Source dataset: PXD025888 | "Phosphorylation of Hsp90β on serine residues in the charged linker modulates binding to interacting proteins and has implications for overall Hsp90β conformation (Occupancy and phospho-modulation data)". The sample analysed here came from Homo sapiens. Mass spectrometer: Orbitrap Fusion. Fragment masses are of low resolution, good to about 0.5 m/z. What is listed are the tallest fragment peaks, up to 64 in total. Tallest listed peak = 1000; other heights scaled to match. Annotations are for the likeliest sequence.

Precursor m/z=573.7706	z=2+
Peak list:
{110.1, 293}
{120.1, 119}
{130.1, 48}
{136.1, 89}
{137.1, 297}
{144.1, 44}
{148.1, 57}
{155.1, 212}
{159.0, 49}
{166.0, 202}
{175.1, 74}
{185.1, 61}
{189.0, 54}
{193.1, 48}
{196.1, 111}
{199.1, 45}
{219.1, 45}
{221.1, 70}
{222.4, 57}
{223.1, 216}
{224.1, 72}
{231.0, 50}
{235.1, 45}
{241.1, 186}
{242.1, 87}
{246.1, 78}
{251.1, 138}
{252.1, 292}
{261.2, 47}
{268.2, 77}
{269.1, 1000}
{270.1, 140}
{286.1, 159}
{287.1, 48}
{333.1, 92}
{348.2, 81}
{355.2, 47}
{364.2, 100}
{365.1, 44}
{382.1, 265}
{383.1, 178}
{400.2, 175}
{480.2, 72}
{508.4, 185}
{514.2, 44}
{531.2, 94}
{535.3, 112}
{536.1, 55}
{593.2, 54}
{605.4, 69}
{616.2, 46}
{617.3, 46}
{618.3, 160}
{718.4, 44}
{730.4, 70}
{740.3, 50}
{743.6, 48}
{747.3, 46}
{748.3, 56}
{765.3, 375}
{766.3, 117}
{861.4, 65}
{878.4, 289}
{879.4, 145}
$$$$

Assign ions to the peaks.
155.1 [y1 +K[Label:13C(6)15N(2)]], 286.1 [y2 +M], 400.2 [y3 +N], 531.2 [y4 +M], 618.3 [y5 +S], 765.3 [y6 +F], 878.4 [y7 +I], 508.4 [y8 2+ +H], 269.1 [b2 +MH], 382.1 [b3 +I], 616.2 [b5 +FS], 137.1 [y1-H2O], 268.2 [y2-H2O], 514.2 [y4-NH3], 748.3 [y6-NH3], 251.1 [b2-H2O], 252.1 [b2-NH3], 364.2 [b3-H2O], 241.1 [a2], 110.1 [immonium H], 120.1 [immonium F], 766.3 [y6 iso1], 879.4 [y7 iso1]

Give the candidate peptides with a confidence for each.
MHIFSMNMK[Label:13C(6)15N(2)]
Est. probability: 0.99
Lower-ranked matches: nothing close

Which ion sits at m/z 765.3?
That's y6 at m/z 765.3, in other words the last 6 residues (FSMNMK), charge 1+.